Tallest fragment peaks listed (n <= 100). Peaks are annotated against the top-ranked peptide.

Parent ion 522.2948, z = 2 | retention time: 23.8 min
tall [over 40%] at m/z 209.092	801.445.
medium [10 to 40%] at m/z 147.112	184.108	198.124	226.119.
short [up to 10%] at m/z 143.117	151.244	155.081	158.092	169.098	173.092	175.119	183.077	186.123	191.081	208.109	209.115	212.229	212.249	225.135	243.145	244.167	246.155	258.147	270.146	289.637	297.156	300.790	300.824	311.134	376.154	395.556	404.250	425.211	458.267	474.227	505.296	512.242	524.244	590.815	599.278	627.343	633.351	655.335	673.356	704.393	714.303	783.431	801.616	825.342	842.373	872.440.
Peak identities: 147.112 y1, 404.250 y4, 505.296 y5, 633.351 y6, 704.393 y7, 801.445 y8, 243.145 b2, 783.431 y8-H2O, 225.135 b2-H2O, 226.119 b2-NH3, 169.098 internal-PA, 297.156 internal-PAQ
Best candidate: NKPAQTSGLK
Confidence: 0.99
Also possible: n/a
Mods: none; Formula: C44H78N14O15; Backbone bonds with an ion: 6 of 9; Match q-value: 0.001; Protein's organism: Rattus norvegicus

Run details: The sample material stems from Rattus norvegicus. enzyme=trypsin. The instrument in this experiment was Q Exactive; ions were fragmented by HCD.